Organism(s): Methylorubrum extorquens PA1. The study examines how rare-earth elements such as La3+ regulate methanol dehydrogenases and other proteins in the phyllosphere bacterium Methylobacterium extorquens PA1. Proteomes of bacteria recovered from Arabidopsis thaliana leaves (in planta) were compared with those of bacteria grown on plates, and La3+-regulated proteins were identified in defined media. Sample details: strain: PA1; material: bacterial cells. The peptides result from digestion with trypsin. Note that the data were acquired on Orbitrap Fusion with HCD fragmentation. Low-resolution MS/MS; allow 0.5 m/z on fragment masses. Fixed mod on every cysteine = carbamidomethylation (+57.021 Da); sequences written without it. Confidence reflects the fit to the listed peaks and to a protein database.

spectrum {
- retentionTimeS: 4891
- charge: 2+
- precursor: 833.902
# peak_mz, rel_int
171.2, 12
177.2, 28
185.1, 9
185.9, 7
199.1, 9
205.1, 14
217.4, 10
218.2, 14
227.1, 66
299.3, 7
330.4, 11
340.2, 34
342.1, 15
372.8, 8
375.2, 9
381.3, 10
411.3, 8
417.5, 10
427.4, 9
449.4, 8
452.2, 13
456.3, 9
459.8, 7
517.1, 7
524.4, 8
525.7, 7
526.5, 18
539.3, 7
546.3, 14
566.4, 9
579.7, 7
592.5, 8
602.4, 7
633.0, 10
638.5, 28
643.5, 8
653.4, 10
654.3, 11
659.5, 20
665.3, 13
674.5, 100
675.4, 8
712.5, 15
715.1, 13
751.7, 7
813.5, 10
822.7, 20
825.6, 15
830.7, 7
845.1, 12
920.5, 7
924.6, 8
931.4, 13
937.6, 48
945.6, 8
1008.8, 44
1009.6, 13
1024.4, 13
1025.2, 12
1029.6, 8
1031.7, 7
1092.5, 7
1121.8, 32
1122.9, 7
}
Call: GFDPEIADALGEAYAK (high)
PTMs: none | Molecular formula: C75H111N17O26 | Calculated mass: 1665.7886 Da | Explained intensity: 47% | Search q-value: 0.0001 | Precursor neutral mass: 1665.789 Da
Matched peaks: 674.5 y13++; 937.6 y9; 1008.8 y10; 1121.8 y11; 638.5 y6; 177.2 a2; 659.5 b6; 822.7 y8; 712.5 b7-H2O; 205.1 b2; 546.3 b5; 218.2 y2; 452.2 y4; 1009.6 y10 M+1; 417.5 b4; 381.3 y3; 1029.6 b10; 751.7 y7; 920.5 y9-NH3; 1122.9 y11 M+1